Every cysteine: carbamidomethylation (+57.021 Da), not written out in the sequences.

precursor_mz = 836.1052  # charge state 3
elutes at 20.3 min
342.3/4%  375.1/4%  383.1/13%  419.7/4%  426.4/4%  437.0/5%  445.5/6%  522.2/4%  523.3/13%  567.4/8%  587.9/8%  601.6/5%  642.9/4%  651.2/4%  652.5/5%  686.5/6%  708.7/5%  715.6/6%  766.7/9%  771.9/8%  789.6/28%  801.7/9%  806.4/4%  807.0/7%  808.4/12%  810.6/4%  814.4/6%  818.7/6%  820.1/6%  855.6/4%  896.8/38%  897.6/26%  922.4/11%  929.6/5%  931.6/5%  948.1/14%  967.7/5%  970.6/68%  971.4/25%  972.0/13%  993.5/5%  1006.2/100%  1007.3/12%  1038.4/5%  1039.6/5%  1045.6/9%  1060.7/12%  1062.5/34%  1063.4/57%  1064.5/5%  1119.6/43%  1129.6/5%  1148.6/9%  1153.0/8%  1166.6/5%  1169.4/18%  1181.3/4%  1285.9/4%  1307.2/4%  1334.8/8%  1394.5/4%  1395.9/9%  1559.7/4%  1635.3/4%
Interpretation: unknown
Precursor neutral mass: 2505.294 Da

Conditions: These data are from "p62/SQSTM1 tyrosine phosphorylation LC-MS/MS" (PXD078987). Derived from Homo sapiens. Experimental condition: strain: HEK293T; material: cells; genotype: Flag-p62 with wild-type Lck overexpression; treatment: pervanadate; time: 24 h transfection, 20 min pervanadate; extract: anti-Flag immunoprecipitate, in-gel tryptic digest. Proteolytic enzyme: trypsin. Instrument: LTQ Orbitrap Elite, CID. Fragments were measured at unit resolution, so match them within 0.5 m/z.